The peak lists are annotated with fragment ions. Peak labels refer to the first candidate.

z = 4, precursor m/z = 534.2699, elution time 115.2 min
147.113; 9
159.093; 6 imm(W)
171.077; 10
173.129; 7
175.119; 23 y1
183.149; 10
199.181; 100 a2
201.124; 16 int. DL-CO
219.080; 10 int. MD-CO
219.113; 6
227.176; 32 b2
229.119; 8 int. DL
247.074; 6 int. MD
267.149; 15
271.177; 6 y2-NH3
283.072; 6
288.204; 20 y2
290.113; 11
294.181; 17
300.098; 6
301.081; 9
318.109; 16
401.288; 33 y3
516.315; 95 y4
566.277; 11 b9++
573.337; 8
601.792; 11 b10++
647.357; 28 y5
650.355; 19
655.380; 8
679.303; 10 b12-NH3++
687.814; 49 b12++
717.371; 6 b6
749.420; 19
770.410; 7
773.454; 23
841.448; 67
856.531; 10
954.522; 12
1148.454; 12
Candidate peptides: {"LITDHHWNNAGDLMDLIR": "99%"}
Modified residues: none
Formula: C93H144N28O28S
Precursor mass error: +3.7 ppm
Explained intensity: 61%
Cleavages seen: 10 of 17
Source protein: Translation initiation factor eIF2B subunit beta (Eif2b2, Q99LD9)
Protein positions: 45-62
Residues the ladder does not order: T3-H6, W7-N9, G11-D12

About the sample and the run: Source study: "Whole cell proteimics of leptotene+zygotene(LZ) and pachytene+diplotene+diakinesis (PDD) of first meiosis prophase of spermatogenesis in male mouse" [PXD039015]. Source species: Mus musculus. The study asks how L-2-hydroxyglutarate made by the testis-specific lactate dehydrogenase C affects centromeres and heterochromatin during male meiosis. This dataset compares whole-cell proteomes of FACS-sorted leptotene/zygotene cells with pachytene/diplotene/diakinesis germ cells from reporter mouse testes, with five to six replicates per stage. Digestion protease: trypsin. The mass spectrometer used was Q Exactive Plus, with HCD as the fragmentation method.